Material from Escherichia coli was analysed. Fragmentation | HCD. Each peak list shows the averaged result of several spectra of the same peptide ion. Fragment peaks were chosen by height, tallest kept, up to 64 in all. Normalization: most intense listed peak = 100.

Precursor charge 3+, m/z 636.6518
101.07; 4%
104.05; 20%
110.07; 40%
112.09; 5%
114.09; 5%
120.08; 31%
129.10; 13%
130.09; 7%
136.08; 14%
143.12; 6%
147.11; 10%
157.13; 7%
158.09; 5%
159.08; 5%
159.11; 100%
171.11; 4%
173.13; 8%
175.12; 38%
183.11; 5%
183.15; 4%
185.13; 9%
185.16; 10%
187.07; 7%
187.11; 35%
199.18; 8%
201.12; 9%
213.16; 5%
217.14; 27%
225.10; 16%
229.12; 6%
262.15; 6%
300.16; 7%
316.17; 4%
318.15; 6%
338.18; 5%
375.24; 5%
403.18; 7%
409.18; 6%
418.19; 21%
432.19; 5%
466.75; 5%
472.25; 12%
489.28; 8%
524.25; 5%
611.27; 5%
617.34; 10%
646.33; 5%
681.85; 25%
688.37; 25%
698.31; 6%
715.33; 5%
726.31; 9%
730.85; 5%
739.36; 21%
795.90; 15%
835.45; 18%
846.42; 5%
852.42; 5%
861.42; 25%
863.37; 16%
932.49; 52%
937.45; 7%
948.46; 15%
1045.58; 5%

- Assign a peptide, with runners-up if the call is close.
  SVMIDASHLPFAQNISR, carrying a sodium ion in place of a proton (+21.982 Da) at an undetermined site
P(correct): 0.99

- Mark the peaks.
  175.12 -> y1 | 262.15 -> y2 | 375.24 -> y3 | 489.28 -> y4 | 617.34 -> y5 | 688.37 -> y6 | 932.49 -> y8 | 466.75 -> y8^2 | 1045.58 -> y9 | 739.36 -> y13^2 | 795.90 -> y14^2 | 861.42 -> y15^2 | 187.11 -> b2 | 318.15 -> b3 | 726.31 -> b7 | 863.37 -> b8 | 432.19 -> b8^2 | 158.09 -> y1-17 | 472.25 -> y4-17 | 730.85 -> y13-17^2 | 852.42 -> y15-18^2 | 159.11 -> a2 | 698.31 -> a7 | 159.08 -> internal AS | 173.13 -> internal IS-28 | 183.11 -> internal IS-18 | 201.12 -> internal IS | 225.10 -> internal SH | 316.17 -> internal PFA | 338.18 -> internal SHL | 101.07 -> imm(Q) | 104.05 -> imm(M) | 110.07 -> imm(H) | 112.09 -> imm(R-17) | 120.08 -> imm(F)

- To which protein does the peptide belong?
  D-tagatose-1,6-bisphosphate aldolase subunit GatY (gatY, P0C8J6), residues 100 to 116.

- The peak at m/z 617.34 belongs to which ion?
  At m/z 617.34 the ion is y5, which denotes the last 5 residues (QNISR), charge 1+.